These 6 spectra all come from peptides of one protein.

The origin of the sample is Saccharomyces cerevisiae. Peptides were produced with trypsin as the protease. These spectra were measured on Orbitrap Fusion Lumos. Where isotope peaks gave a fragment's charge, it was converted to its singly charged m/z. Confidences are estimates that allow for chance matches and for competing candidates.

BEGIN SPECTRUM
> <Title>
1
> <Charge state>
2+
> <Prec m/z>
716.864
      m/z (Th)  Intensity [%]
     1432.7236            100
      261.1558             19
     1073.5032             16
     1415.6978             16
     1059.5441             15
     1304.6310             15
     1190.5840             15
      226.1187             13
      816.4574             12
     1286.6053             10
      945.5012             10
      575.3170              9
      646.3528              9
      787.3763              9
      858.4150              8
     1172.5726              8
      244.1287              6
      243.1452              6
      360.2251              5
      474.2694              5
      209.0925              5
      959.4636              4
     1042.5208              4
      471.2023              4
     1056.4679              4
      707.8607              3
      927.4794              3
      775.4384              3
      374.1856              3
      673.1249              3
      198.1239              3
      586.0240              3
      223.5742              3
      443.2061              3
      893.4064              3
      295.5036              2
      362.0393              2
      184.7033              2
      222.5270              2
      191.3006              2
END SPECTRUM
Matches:
#1 KNMNEGLATNVNK (prob. 99%)
Peak labels: 261.16 = y2 +NK, 360.23 = y3 +V, 474.27 = y4 +N, 575.32 = y5 +T, 646.35 = y6 +A, 816.46 = y8 +GL, 945.50 = y9 +E, 1059.54 = y10 +N, 1190.58 = y11 +M, 1304.63 = y12 +N, 243.15 = b2 +KN, 374.19 = b3 +M, 787.38 = b7, 858.42 = b8 +A, 959.46 = b9 +T, 1073.50 = b10 +N, 1172.57 = b11 +V, 1286.61 = b12 +N, 244.13 = y2-NH3, 1042.52 = y10-NH3, 226.12 = b2-NH3, 471.20 = b4-NH3, 707.86 = precursor-H2O^2+, 1432.72 = precursor

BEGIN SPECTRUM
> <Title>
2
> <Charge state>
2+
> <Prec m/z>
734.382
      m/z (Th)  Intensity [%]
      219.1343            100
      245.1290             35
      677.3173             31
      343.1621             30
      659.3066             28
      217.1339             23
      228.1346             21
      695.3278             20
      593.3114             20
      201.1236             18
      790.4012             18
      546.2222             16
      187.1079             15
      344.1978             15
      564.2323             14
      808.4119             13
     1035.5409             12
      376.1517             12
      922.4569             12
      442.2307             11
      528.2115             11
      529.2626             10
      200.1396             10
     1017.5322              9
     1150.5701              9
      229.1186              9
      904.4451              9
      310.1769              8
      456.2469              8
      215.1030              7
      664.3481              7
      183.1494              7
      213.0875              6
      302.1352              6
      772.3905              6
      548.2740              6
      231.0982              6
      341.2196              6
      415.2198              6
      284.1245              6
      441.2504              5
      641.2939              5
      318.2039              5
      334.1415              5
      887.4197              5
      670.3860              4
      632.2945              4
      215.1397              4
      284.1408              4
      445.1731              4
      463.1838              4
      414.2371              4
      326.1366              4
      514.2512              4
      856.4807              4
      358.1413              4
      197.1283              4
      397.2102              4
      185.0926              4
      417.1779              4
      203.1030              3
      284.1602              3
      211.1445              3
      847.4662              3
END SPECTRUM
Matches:
#1 ETYSTLINIDVSL (prob. 99%)
Peak labels: 219.13 = y2 +SL, 318.20 = y3 +V, 231.10 = b2 +ET, 695.33 = b6, 808.41 = b7 +I, 922.46 = b8 +N, 1035.54 = b9 +I, 1150.57 = b10 +D, 201.12 = y2-H2O, 415.22 = y4-H2O, 213.09 = b2-H2O, 376.15 = b3-H2O, 463.18 = b4-H2O, 564.23 = b5-H2O, 677.32 = b6-H2O, 790.40 = b7-H2O, 904.45 = b8-H2O, 1017.53 = b9-H2O, 203.10 = a2, 187.11 = int VS, 197.13 = int TL-H2O, 200.14 = int IN-CO, 215.10 = int DV, 215.14 = int TL, 228.13 = int IN, 229.12 = int ID, 284.12 = int DVS-H2O, 302.14 = int DVS, 341.22 = int LIN, 343.16 = int NID, 442.23 = int NIDV, 456.25 = int INID

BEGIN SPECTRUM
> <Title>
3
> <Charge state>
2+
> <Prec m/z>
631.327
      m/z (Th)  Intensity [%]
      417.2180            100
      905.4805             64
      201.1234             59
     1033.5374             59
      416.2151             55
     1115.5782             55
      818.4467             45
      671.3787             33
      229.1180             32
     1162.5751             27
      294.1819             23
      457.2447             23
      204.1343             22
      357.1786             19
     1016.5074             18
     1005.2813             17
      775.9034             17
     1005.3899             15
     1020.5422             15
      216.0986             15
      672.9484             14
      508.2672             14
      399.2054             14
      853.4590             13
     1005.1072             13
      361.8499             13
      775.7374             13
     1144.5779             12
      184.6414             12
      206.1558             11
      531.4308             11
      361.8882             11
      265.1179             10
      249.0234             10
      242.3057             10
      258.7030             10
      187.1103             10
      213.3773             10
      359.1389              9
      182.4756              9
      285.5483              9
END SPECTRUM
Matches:
#1 VEQSFLTYFK (prob. 99%)
Peak labels: 294.18 = y2 +FK, 457.24 = y3 +Y, 671.38 = y5 +LT, 818.45 = y6 +F, 905.48 = y7 +S, 1033.54 = y8 +Q, 1162.58 = y9 +E, 229.12 = b2 +VE, 357.18 = b3 +Q, 1016.51 = y8-NH3, 508.27 = y8-H2O^2+, 1144.58 = y9-H2O, 201.12 = a2, 216.10 = int QS, 265.12 = int TY

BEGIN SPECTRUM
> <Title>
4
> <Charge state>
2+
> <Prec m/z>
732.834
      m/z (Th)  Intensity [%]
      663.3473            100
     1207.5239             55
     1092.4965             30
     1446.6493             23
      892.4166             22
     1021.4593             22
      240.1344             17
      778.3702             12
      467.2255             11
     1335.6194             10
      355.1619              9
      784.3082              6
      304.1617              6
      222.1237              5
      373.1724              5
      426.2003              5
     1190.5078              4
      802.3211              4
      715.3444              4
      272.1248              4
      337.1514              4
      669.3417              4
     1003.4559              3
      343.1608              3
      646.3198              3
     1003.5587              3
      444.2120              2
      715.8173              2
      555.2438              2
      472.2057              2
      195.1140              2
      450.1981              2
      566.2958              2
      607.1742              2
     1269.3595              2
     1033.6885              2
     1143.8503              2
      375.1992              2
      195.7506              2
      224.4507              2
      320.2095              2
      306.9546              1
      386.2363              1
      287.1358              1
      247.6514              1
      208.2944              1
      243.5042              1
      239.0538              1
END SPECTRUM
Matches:
#1 EKDAENDPVYER (prob. 99%)
Peak labels: 304.16 = y2 +ER, 467.23 = y3 +Y, 566.30 = y4 +V, 663.35 = y5 +P, 778.37 = y6 +D, 892.42 = y7 +N, 1021.46 = y8 +E, 1092.50 = y9 +A, 1207.52 = y10 +D, 1335.62 = y11 +K, 373.17 = b3 +EKD, 444.21 = b4 +A, 802.32 = b7 +END, 287.14 = y2-NH3, 646.32 = y5-NH3, 1003.46 = y8-H2O, 1190.51 = y10-NH3, 240.13 = b2-H2O, 355.16 = b3-H2O, 426.20 = b4-H2O, 555.24 = b5-H2O, 784.31 = b7-H2O

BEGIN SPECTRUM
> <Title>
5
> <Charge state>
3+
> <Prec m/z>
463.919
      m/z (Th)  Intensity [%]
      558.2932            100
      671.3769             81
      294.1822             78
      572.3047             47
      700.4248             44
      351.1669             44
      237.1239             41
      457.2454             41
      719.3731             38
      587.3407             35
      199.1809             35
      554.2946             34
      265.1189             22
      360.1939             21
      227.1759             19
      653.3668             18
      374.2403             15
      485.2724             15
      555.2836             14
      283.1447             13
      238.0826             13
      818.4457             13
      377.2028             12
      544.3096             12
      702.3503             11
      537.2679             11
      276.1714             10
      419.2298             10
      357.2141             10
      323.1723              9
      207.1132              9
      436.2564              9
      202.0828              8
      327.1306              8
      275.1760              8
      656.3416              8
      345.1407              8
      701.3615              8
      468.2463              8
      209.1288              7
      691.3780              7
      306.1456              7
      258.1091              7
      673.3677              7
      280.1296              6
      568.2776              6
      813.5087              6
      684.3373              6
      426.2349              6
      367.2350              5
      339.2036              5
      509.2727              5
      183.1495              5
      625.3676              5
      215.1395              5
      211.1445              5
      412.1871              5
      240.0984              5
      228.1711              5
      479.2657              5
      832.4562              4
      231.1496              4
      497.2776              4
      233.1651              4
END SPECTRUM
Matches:
#1 KVEQSFLTYFK (prob. 99%)
Peak labels: 294.18 = y2 +FK, 457.25 = y3 +Y, 558.29 = y4 +T, 671.38 = y5 +L, 818.45 = y6 +F, 228.17 = b2 +KV, 357.21 = b3 +E, 485.27 = b4 +Q, 572.30 = b5 +S, 719.37 = b6 +F, 360.19 = b6^2+, 832.46 = b7 +L, 276.17 = y2-H2O, 653.37 = y5-H2O, 211.14 = b2-NH3, 339.20 = b3-H2O, 468.25 = b4-NH3, 554.29 = b5-H2O, 555.28 = b5-NH3, 701.36 = b6-H2O, 702.35 = b6-NH3, 544.31 = a5, 691.38 = a6, 215.14 = int LT, 237.12 = int TY-CO, 240.10 = int EQ-H2O, 258.11 = int EQ, 265.12 = int TY, 327.13 = int EQS-H2O, 345.14 = int EQS, 412.19 = int TYF

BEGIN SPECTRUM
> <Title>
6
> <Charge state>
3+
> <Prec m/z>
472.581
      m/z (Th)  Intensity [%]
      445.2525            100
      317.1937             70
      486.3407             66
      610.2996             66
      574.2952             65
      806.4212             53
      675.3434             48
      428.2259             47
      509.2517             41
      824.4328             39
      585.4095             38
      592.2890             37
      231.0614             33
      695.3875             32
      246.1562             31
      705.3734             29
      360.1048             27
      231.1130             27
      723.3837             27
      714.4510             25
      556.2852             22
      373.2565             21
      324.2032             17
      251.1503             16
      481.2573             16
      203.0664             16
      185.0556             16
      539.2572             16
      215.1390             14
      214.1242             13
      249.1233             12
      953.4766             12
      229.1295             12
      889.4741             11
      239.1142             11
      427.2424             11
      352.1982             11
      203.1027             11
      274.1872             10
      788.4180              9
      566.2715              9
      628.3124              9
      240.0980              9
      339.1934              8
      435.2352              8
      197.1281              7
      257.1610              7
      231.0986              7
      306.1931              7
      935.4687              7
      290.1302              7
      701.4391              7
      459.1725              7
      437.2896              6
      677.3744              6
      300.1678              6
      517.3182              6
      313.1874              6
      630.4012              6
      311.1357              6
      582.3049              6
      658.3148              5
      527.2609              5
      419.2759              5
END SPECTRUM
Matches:
#1 EFLHTITEQAAR (prob. 99%)
Peak labels: 246.16 = y2 +AR, 317.19 = y3 +A, 445.25 = y4 +Q, 574.30 = y5 +E, 675.34 = y6 +T, 889.47 = y8 +TI, 527.26 = b4, 628.31 = b5 +T, 229.13 = y2-NH3, 300.17 = y3-NH3, 427.24 = y4-H2O, 428.23 = y4-NH3, 556.29 = y5-H2O, 658.31 = y6-NH3, 509.25 = b4-H2O, 610.30 = b5-H2O, 723.38 = b6-H2O, 824.43 = b7-H2O, 953.48 = b8-H2O, 249.12 = a2, 197.13 = int TI-H2O, 203.10 = int TE-CO, 215.14 = int TI, 231.10 = int TE, 239.11 = int HT, 251.15 = int LH, 352.20 = int LHT

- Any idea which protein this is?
  Nucleoporin NIC96 (NIC96, P34077).

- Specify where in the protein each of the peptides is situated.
  KNMNEGLATNVNK (292-304), KVEQSFLTYFK (362-372), VEQSFLTYFK (363-372), EKDAENDPVYER (445-456), EFLHTITEQAAR (618-629), ETYSTLINIDVSL (827-839).

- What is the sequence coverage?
  7% of the protein: 61 of 839 residues.